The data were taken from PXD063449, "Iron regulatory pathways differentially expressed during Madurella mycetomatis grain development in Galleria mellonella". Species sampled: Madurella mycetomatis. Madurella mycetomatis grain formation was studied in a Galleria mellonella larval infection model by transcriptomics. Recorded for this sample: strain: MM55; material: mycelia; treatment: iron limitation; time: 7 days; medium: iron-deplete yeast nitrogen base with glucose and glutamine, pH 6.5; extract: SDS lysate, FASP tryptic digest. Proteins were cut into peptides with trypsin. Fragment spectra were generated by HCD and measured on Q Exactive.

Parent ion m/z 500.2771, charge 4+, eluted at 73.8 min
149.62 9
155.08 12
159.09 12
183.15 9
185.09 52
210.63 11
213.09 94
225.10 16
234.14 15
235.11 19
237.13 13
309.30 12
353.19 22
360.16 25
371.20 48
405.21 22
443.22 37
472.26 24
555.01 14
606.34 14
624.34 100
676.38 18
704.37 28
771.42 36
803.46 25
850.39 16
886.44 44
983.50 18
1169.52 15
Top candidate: KFEWLVVIPDFPGVHSK (near certain, 99%)
Mods: none | Monoisotopic mass: 1997.0775 Da | Precursor error: +0.9 ppm | Share of listed intensity explained: 73% | Protein: Protein YciI (MMYC01_201113, A0A175WGC9) | Measured neutral mass: 1997.079 Da | Order not shown by the fragments: K1-E3, W4-L5, V6-P9, P12-V14, S16-K17
Peaks accounted for:
155.08 internal PG
159.09 imm. W
185.09 internal PD-CO
213.09 internal PD
225.10 internal HS
234.14 y2
237.13 internal VH
353.19 y3-H2O
360.16 internal PDF
371.20 y3
405.21 b3
606.34 y6-H2O
624.34 y6
676.38 a5
704.37 b5
771.42 y7
886.44 y8